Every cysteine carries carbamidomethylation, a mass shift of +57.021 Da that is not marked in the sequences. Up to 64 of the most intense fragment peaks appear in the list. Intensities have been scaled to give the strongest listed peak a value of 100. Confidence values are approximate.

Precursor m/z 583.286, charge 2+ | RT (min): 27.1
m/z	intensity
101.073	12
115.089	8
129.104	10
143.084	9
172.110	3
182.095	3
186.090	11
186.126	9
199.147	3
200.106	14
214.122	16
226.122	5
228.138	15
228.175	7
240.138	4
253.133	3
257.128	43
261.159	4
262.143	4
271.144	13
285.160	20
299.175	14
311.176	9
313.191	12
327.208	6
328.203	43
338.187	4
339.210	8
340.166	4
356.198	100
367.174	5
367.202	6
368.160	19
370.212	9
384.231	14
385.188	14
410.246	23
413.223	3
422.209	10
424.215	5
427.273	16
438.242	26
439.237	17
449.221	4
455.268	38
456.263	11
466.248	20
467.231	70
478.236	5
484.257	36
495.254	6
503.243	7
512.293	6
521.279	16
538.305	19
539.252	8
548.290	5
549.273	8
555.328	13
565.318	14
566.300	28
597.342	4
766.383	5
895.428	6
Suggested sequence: AAQENIDYNK
Match probability: 90%
Modified residues: none
Share of listed intensity explained: 9%
Bond coverage: 5 of 9
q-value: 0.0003
Source protein: Ribosomal protein L11 methyltransferase (prmA, A0A1D2L8J4)
Residues: 213-222
Precursor neutral mass: 1164.557 Da
Order taken from the database: N5-I6, D7-Y8, N9-K10
Peaks accounted for:
| m/z | ion |
|---|---|
| 271.144 | b3 |
| 101.073 | imm Q |
| 129.104 | y1-H2O |
| 143.084 | b2 |
| 539.252 | y4 |
| 115.089 | a2 |
| 503.243 | y8-H2O^2 |
| 895.428 | y7 |
| 766.383 | y6 |
| 261.159 | y2 |
| 253.133 | b3-H2O |

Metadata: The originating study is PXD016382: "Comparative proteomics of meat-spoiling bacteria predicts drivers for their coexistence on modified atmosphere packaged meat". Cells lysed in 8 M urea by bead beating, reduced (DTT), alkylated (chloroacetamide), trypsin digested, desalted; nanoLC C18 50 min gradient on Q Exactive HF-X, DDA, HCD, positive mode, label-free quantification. Sample conditions: material: bacterial cells; medium: meat simulation medium; time: exponential growth phase. The proteins were cleaved with trypsin. The mass spectrometer used was Q Exactive HF-X, with HCD as the fragmentation method.